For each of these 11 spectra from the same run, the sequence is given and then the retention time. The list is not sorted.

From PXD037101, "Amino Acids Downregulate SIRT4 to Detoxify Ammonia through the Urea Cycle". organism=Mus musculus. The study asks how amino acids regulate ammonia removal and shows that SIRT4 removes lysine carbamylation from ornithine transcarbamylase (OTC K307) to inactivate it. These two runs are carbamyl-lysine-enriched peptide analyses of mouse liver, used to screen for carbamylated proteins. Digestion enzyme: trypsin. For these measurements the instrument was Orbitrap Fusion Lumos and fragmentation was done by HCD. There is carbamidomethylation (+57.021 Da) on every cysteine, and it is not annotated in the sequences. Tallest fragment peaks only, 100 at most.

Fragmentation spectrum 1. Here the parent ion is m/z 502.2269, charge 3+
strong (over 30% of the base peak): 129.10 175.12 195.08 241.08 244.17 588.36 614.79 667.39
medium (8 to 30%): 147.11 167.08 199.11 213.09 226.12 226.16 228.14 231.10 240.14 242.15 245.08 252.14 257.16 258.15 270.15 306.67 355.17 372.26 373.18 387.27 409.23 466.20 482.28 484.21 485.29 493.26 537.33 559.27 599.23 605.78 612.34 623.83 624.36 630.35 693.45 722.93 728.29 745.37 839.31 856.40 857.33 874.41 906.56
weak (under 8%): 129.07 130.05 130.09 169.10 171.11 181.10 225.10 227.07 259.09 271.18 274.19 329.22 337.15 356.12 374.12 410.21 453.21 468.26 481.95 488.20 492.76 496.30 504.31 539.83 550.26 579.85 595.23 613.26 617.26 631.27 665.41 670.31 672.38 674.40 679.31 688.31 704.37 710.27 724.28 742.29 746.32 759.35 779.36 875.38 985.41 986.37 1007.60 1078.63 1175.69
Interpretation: EEEDKEDEEKPK - very strong
Peaks accounted for:
129.10 y1-H2O
130.09 y1-NH3
147.11 y1
226.16 y2-H2O
231.10 a2
241.08 b2-H2O
242.15 y4-H2O(2+)
244.17 y2
259.09 b2
306.67 y5-H2O(2+)
372.26 y3
374.12 int(EED)
488.20 int(DKED)
492.76 y8-H2O(2+)
550.26 y9-H2O(2+)
559.27 y9(2+)
612.34 y5-H2O
614.79 y10-H2O(2+)
630.35 y5
679.31 y11-H2O(2+)
688.31 y11(2+)
742.29 b6-H2O
745.37 y6
856.40 y7-H2O
857.33 b7-H2O
874.41 y7
986.37 b8-H2O
RT (min): 12.4

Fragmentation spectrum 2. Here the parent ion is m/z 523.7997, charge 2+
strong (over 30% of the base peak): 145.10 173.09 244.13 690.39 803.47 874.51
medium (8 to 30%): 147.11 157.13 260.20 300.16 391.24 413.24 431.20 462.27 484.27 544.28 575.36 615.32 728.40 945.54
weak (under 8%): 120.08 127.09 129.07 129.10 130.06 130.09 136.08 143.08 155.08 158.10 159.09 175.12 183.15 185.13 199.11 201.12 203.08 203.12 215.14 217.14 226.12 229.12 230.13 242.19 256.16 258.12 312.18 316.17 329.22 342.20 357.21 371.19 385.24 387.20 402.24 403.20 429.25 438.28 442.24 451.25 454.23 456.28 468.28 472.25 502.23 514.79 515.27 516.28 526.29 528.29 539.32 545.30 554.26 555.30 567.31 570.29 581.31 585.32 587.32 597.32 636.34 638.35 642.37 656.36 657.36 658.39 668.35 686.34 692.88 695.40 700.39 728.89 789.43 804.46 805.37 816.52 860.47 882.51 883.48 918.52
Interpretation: TAALDIAMIK - very strong
Peaks accounted for:
129.10 y1-H2O
130.09 y1-NH3
143.08 int(AA)
145.10 a2
147.11 y1
155.08 b2-H2O
157.13 int(AL-CO)
173.09 b2
185.13 int(AL)
201.12 int(LD-CO)
203.08 int(AM)
226.12 b3-H2O
229.12 int(LD)
242.19 y2-H2O
244.13 b3
260.20 y2
300.16 int(ALD)
316.17 int(IAM)
329.22 a4
342.20 int(LDI)
357.21 b4
371.19 int(AALD)
391.24 y3
402.24 y7(2+)
413.24 int(ALDI)
429.25 int(IAMI)
431.20 int(DIAM)
454.23 b5-H2O
462.27 y4
514.79 prec-H2O(2+)
567.31 b6-H2O
575.36 y5
638.35 b7-H2O
656.36 b7
690.39 y6
803.47 y7
874.51 y8
945.54 y9
RT (min): 40.9

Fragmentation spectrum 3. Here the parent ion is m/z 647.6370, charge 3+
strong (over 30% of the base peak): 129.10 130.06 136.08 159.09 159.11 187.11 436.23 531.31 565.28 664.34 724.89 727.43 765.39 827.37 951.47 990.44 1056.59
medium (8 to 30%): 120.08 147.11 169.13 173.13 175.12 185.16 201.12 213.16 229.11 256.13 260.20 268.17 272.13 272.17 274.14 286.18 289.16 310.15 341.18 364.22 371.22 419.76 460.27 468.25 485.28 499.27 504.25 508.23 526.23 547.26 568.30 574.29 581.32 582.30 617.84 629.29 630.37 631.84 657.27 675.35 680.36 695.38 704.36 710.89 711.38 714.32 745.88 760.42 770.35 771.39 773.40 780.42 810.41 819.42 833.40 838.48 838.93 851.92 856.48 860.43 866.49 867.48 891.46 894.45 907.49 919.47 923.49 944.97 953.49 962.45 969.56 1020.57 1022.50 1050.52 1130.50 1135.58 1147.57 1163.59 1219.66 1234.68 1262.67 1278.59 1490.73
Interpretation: TAHSEMIGYWTVEFGGR - very strong
Peaks accounted for:
120.08 F immonium
136.08 Y immonium
159.09 W immonium
175.12 y1
289.16 y3
310.15 b3
436.23 y4
526.23 b5
547.26 y5-H2O
565.28 y5
657.27 b6
664.34 y6
765.39 y7
770.35 b7
827.37 b8
951.47 y8
962.45 a9
990.44 b9
RT (min): 45.6

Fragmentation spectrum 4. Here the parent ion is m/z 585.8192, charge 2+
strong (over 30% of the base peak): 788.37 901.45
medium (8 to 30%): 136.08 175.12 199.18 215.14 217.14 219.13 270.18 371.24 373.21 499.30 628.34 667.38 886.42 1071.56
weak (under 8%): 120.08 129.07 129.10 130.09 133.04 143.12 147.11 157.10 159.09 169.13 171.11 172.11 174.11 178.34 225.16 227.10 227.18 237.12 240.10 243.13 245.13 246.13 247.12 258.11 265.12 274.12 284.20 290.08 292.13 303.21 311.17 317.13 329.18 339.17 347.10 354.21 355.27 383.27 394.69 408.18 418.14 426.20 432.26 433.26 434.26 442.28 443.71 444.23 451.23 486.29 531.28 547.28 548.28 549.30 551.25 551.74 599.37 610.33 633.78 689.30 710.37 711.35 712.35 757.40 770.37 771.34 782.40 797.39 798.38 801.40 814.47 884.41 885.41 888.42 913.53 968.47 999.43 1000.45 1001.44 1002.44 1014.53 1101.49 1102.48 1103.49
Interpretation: VGLICEGAPVR - very strong
Peaks accounted for:
129.07 int(GA)
129.10 a2
133.04 C(cam) immonium
143.12 int(GL-CO)
157.10 b2
171.11 int(GL)
175.12 y1
199.18 int(LI-CO)
227.18 int(LI)
240.10 int(EGA-H2O)
258.11 int(EGA)
270.18 b3
274.12 int(IC)
284.20 int(GLI)
290.08 int(CE)
347.10 int(CEG)
354.21 y3-NH3
355.27 a4
371.24 y3
383.27 b4
394.69 y7(2+)
442.28 y4
444.23 int(GLIC)
451.23 y8(2+)
499.30 y5
610.33 y6-H2O
628.34 y6
711.35 b7-H2O
771.34 y7-NH3
788.37 y7
901.45 y8
1014.53 y9
1071.56 y10
RT (min): 32.7

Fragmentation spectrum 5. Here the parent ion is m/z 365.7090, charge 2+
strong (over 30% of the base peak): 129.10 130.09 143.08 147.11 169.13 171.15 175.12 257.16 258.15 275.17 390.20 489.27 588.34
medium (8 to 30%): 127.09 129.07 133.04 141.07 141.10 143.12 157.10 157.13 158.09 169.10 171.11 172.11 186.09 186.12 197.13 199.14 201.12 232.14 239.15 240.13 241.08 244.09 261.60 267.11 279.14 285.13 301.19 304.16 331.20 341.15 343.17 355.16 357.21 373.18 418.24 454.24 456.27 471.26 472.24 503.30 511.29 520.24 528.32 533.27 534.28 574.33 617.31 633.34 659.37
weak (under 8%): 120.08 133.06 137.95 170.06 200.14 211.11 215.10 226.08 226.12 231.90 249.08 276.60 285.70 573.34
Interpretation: AAVVDQK - very strong
Peaks accounted for:
129.10 y1-H2O
130.09 y1-NH3
143.08 b2
147.11 y1
257.16 y2-H2O
258.15 y2-NH3
275.17 y2
373.18 y3-NH3
390.20 y3
471.26 y4-H2O
472.24 y4-NH3
489.27 y4
588.34 y5
659.37 y6
RT (min): 9.5

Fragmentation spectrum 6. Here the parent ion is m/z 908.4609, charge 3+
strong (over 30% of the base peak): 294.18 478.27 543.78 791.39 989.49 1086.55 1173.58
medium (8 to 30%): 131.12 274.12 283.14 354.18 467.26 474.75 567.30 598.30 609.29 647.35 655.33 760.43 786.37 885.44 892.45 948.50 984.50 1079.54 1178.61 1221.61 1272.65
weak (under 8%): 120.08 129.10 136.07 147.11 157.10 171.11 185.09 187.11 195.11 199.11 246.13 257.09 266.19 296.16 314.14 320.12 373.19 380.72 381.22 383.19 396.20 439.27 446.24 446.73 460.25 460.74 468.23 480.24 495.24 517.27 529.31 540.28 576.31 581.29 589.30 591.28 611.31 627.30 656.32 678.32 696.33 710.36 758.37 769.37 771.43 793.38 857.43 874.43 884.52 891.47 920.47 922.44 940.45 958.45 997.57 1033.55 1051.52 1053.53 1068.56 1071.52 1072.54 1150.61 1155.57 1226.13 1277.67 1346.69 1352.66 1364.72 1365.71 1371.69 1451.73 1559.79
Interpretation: LCPPVPGQALMGMVVSPPTPSEPSFK - very strong
Peaks accounted for:
120.08 F immonium
147.11 y1
157.10 int(SP-CO)
171.11 int(PT-CO)
185.09 int(SP)
187.11 int(VS)
195.11 int(PP)
199.11 int(PT)
246.13 a2
274.12 b2
283.14 int(PGQ)
294.18 y2
354.18 int(PGQA)
373.19 int(ALMG)
381.22 y3
383.19 int(SPPT)
396.20 y7(2+)
460.25 y4-H2O
467.26 int(PGQAL)
468.23 b4
478.27 y4
495.24 y9(2+)
543.78 y10(2+)
567.30 b5
576.31 int(PPVPGQ)
589.30 y5-H2O
598.30 int(PGQALM)
609.29 int(PPTPSE)
791.39 y7
874.43 y8-H2O
892.45 y8
920.47 b9
989.49 y9
1033.55 b10
1068.56 y10-H2O
1086.55 y10
1155.57 y11-H2O
1173.58 y11
1221.61 b12
1272.65 y12
1352.66 b13
1451.73 b14
1559.79 y15
RT (min): 54.4

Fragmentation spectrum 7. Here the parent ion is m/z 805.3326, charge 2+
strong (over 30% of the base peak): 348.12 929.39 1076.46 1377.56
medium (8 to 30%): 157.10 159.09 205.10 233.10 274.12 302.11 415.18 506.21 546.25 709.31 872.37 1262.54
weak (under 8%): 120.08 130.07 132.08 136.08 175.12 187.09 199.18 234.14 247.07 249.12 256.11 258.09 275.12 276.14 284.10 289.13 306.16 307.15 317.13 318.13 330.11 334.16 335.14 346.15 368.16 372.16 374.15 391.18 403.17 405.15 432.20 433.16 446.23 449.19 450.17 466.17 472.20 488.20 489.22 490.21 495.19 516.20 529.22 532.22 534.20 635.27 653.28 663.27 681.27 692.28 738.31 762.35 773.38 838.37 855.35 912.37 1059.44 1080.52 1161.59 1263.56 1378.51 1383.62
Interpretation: TMDWFGYYGGPCR - very strong
Peaks accounted for:
120.08 F immonium
136.08 Y immonium
159.09 W immonium
175.12 y1
205.10 a2
233.10 b2
247.07 int(MD)
258.09 int(PC)
274.12 int(DW-CO)
302.11 int(DW)
306.16 int(WF-CO)
330.11 b3-H2O
334.16 int(WF)
348.12 b3
368.16 int(FGY)
391.18 int(WFG)
415.18 y3-NH3
432.20 y3
472.20 y4-NH3
489.22 y4
506.21 a4
516.20 b4-H2O
529.22 y5-NH3
534.20 b4
546.25 y5
653.28 a5
681.27 b5
692.28 y6-NH3
709.31 y6
855.35 y7-NH3
872.37 y7
912.37 y8-NH3
929.39 y8
1059.44 y9-NH3
1076.46 y9
1262.54 y10
1377.56 y11
RT (min): 47.0

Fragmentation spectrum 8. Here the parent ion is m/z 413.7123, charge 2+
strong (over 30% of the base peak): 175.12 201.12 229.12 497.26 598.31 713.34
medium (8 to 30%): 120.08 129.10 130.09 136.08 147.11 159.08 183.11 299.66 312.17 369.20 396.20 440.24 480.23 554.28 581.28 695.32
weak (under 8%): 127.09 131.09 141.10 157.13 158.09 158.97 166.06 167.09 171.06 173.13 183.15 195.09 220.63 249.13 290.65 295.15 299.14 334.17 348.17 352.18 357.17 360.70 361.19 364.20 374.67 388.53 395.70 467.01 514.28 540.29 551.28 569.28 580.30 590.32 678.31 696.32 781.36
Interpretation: LDTGAGHR - very strong
Peaks accounted for:
158.09 y1-NH3
159.08 int(TG)
167.09 int(GH-CO)
175.12 y1
195.09 int(GH)
201.12 a2
220.63 y4(2+)
229.12 b2
249.13 y5(2+)
290.65 y6-H2O(2+)
295.15 y2-NH3
299.66 y6(2+)
312.17 y2
348.17 y7-H2O(2+)
352.18 y3-NH3
357.17 y7(2+)
369.20 y3
440.24 y4
480.23 y5-NH3
497.26 y5
580.30 y6-H2O
581.28 y6-NH3
598.31 y6
695.32 y7-H2O
696.32 y7-NH3
713.34 y7
RT (min): 9.5

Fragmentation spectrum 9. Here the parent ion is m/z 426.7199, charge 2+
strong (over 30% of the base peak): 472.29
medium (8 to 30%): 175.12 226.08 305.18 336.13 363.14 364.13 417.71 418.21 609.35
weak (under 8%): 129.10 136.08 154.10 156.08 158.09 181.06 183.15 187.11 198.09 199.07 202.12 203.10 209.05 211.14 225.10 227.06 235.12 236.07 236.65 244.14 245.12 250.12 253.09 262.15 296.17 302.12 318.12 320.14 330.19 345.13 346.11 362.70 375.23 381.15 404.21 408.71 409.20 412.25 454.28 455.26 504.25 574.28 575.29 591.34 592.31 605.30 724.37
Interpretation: QDHPISR - very strong
Peaks accounted for:
158.09 y1-NH3
175.12 y1
183.15 int(PI-CO)
211.14 int(PI)
225.10 int(DH-CO)
226.08 b2-H2O
227.06 b2-NH3
235.12 int(HP)
236.65 y4(2+)
244.14 y2-H2O
245.12 y2-NH3
253.09 int(DH)
262.15 y2
296.17 y5-H2O(2+)
305.18 y5(2+)
363.14 b3-H2O
364.13 b3-NH3
375.23 y3
381.15 b3
417.71 prec-H2O(2+)
418.21 prec-NH3(2+)
454.28 y4-H2O
455.26 y4-NH3
472.29 y4
591.34 y5-H2O
592.31 y5-NH3
609.35 y5
724.37 y6
RT (min): 1.5

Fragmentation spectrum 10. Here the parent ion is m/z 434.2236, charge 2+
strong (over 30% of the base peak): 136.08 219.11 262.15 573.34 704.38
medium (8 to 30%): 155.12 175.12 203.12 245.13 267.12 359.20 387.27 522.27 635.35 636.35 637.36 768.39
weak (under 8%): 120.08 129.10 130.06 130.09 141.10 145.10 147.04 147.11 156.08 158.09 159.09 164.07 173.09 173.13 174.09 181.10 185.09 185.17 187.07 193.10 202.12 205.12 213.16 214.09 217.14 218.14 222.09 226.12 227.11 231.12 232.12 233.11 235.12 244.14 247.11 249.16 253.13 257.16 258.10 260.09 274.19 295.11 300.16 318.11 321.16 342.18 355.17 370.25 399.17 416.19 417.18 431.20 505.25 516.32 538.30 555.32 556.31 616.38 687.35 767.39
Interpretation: YMGELVR - very strong
Peaks accounted for:
136.08 Y immonium
158.09 y1-NH3
175.12 y1
257.16 y2-NH3
267.12 a2
274.19 y2
295.11 b2
300.16 int(GEL)
318.11 int(MGE)
370.25 y3-NH3
387.27 y3
431.20 int(MGEL)
516.32 y4
555.32 y5-H2O
556.31 y5-NH3
573.34 y5
687.35 y6-NH3
704.38 y6
RT (min): 28.3

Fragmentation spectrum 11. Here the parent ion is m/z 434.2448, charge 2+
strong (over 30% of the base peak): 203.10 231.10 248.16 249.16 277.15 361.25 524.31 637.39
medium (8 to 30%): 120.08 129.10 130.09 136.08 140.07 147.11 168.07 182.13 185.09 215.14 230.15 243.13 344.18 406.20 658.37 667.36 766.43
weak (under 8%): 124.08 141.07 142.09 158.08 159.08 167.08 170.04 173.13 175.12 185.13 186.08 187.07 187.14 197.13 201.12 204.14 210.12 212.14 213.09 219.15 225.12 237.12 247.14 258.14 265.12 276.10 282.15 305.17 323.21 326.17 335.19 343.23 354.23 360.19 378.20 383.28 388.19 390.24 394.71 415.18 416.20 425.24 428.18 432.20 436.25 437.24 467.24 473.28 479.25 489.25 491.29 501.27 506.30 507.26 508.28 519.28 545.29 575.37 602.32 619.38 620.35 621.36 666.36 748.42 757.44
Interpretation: TELYITK - very strong
Peaks accounted for:
129.10 y1-H2O
130.09 y1-NH3
136.08 Y immonium
147.11 y1
187.14 int(IT-CO)
197.13 int(IT-H2O)
203.10 a2
213.09 b2-H2O
215.14 int(IT)
225.12 int(EL-H2O)
230.15 y2-H2O
231.10 b2
243.13 int(EL)
248.16 y2
249.16 int(LY-CO)
277.15 int(LY)
326.17 b3-H2O
343.23 y3-H2O
344.18 b3
360.19 int(YIT-H2O)
361.25 y3
378.20 int(YIT)
388.19 int(ELY-H2O)
390.24 int(LYI)
406.20 int(ELY)
425.24 prec-H2O(2+)
491.29 int(LYIT)
506.30 y4-H2O
519.28 int(ELYI)
524.31 y4
602.32 b5-H2O
619.38 y5-H2O
637.39 y5
748.42 y6-H2O
766.43 y6
RT (min): 27.1